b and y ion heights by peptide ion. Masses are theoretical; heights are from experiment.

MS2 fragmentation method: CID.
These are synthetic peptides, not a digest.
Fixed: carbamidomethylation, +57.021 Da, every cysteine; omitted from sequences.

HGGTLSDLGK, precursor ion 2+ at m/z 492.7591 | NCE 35
668.300/100 "b(7)", 317.218/87 "y(3)",
847.452/72 "y(9)", 790.430/44 "y(8)",
195.088/24 "b(2)", 781.384/22 "b(8)",
838.405/18 "b(9)", 204.134/18 "y(2)",
632.361/9 "y(6)", 466.241/7 "b(5)",
519.277/7 "y(5)", 733.409/6 "y(7)",
353.157/5 "b(4)", 432.245/4 "y(4)",
147.113/4 "y(1)", 553.273/3 "b(6)",
252.109/2 "b(3)", 391.196/1 "b(8) 2+",
424.230/1 "y(9) 2+", 260.142/1 "y(5) 2+",
277.140/1 "b(6) 2+", 367.208/1 "y(7) 2+"

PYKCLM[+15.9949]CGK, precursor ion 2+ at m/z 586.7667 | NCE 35
784.315/100 "y(6)", 912.410/86 "y(7)",
456.709/64 "y(7) 2+", 1026.421/56 "b(8)",
538.240/46 "y(8) 2+", 261.123/29 "b(2)",
511.200/23 "y(4)", 624.284/22 "y(5)",
389.218/19 "b(3)", 549.249/15 "b(4)",
662.333/14 "b(5)", 513.714/14 "b(8) 2+",
364.165/13 "y(3)", 809.368/13 "b(6)",
1075.473/10 "y(8)", 392.661/6 "y(6) 2+",
969.399/5 "b(7)", 275.128/5 "b(4) 2+",
485.203/5 "b(7) 2+", 204.134/4 "y(2)",
256.104/1 "y(4) 2+", 405.188/1 "b(6) 2+"

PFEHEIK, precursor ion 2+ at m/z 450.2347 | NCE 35
640.273/100 "b(5)", 655.341/84 "y(5)",
260.197/64 "y(2)", 753.357/50 "b(6)",
802.409/49 "y(6)", 526.298/29 "y(4)",
245.128/21 "b(2)", 374.171/14 "b(3)",
147.113/13 "y(1)", 401.708/9 "y(6) 2+",
511.230/8 "b(4)", 389.239/6 "y(3)",
377.182/4 "b(6) 2+", 320.640/3 "b(5) 2+",
256.119/1 "b(4) 2+", 263.653/1 "y(4) 2+",
328.174/1 "y(5) 2+"

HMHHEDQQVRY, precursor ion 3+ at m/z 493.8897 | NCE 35
671.802/100 "y(10) 2+", 672.267/100 "b(5)",
394.151/89 "b(6) 2+", 336.637/68 "b(5) 2+",
537.752/68 "y(8) 2+", 693.368/57 "y(5)",
269.107/51 "b(2)", 808.395/37 "y(6)",
606.281/34 "y(9) 2+", 338.182/32 "y(2)",
437.251/28 "y(3)", 543.224/27 "b(4)",
571.743/24 "b(9) 2+", 406.166/19 "b(3)",
272.116/17 "b(4) 2+", 522.209/17 "b(8) 2+",
458.180/17 "b(7) 2+", 469.222/16 "y(7) 2+",
565.309/13 "y(4)", 937.437/10 "y(7)",
182.081/8 "y(1)", 283.158/6 "y(4) 2+",
347.188/5 "y(5) 2+", 1074.496/5 "y(8)",
787.294/4 "b(6)"

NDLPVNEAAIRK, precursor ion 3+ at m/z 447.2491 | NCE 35
555.835/100 "y(10) 2+", 499.293/90 "y(9) 2+",
343.161/21 "b(3)", 230.077/19 "b(2)",
613.349/10 "y(11) 2+", 344.211/3 "y(6) 2+",
401.233/2 "y(7) 2+", 440.214/2 "b(4)",
450.767/1 "y(8) 2+", 416.298/1 "y(3)",
487.335/1 "y(4)", 653.325/1 "b(6)",
279.690/1 "y(5) 2+", 147.113/1 "y(1)",
997.579/1 "y(9)", 303.214/1 "y(2)",
244.171/1 "y(4) 2+", 687.415/1 "y(6)",
801.458/1 "y(7)", 782.368/1 "b(7)"

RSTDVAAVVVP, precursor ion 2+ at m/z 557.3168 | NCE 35
499.785/100 "b(10) 2+", 450.251/26 "b(9) 2+",
998.563/11 "b(10)", 899.495/7 "b(9)",
215.139/2 "y(2)", 400.717/2 "b(8) 2+",
800.426/1 "b(8)", 701.358/1 "b(7)",
484.313/1 "y(5)", 769.445/1 "y(8)",
654.419/1 "y(7)", 413.276/1 "y(4)",
314.207/1 "y(3)", 460.215/1 "b(4)",
244.140/1 "b(2)", 345.188/1 "b(3)",
630.321/1 "b(6)", 315.664/1 "b(6) 2+",
351.182/1 "b(7) 2+", 957.525/1 "y(10)",
280.145/1 "b(5) 2+"